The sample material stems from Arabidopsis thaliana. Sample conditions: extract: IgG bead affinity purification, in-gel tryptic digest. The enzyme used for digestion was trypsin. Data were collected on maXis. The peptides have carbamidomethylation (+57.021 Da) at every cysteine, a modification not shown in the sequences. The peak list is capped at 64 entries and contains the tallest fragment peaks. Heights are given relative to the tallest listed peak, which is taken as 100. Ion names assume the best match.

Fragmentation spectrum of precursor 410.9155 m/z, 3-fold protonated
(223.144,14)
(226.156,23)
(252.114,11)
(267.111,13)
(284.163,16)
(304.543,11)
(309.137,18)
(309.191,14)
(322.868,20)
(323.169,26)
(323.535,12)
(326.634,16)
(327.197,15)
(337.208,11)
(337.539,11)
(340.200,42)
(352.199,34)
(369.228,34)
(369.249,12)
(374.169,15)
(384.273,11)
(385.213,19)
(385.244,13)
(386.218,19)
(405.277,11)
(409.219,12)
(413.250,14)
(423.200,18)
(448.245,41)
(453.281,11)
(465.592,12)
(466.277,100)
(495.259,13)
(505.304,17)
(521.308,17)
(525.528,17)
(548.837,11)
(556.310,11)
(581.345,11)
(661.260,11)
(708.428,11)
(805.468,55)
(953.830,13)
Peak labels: 369.228 y(3), 466.277 y(4), 708.428 y(6), 805.468 y(7), 352.199 y(3)-NH3, 505.304 b(5)-H2O, 340.200 int PNK, 453.281 int LPNK
Candidates:
  IQALPNKPPPR (90%)
Elemental formula: C56H95N17O14 | Share of listed intensity explained: 36% | Bonds covered: 4 of 10 | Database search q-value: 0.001 | Measured neutral mass: 1229.725 Da | Order taken from the database: I1-L4, N6-K7, P9-R11